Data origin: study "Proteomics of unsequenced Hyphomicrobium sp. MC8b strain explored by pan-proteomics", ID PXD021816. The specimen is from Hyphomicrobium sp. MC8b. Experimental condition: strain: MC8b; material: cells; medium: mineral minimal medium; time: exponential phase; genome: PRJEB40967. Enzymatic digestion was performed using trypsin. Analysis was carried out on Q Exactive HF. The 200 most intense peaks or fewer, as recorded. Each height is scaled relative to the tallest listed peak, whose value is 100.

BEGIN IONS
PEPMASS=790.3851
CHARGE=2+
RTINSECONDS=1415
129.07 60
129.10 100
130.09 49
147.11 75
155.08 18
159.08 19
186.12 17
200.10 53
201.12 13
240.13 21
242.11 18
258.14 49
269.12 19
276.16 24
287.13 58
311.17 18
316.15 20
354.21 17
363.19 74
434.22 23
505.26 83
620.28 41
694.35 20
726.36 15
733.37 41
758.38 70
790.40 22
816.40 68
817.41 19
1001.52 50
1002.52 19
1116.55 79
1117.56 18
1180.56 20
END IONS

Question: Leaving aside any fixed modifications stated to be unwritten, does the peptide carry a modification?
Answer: Yes, report oxidation on M9.

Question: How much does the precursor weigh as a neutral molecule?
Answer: Multiplying (m/z − 1.00728) by 2 gives a neutral mass of 1578.756 Da.

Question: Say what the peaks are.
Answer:
147.11,y1 +K
276.16,y2 +E
363.19,y3 +S
434.22,y4 +A
505.26,y5 +A
620.28,y6 +D
733.37,y7 +I
1180.56,y11
726.36,y14²⁺ +ASL
129.07,b2 +GA
200.10,b3 +A
287.13,b4 +S
129.10,y1-H2O
130.09,y1-NH3
258.14,y2-H2O
816.40,y8-CH4SO
1001.52,y10-CH4SO
1116.55,y11-CH4SO
269.12,b4-H2O
758.38,parent-CH4SO²⁺
159.08,int. AS
186.12,int. GK
201.12,int. SL
316.15,int. SLD
817.41,y8-CH4SO isotope
1117.56,y11-CH4SO isotope

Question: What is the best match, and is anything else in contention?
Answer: GAASLDGKM(+15.99)IDAASEK [firm]

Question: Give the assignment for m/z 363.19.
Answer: What appears at m/z 363.19 is y3, namely the last 3 residues (SEK), charge 1+.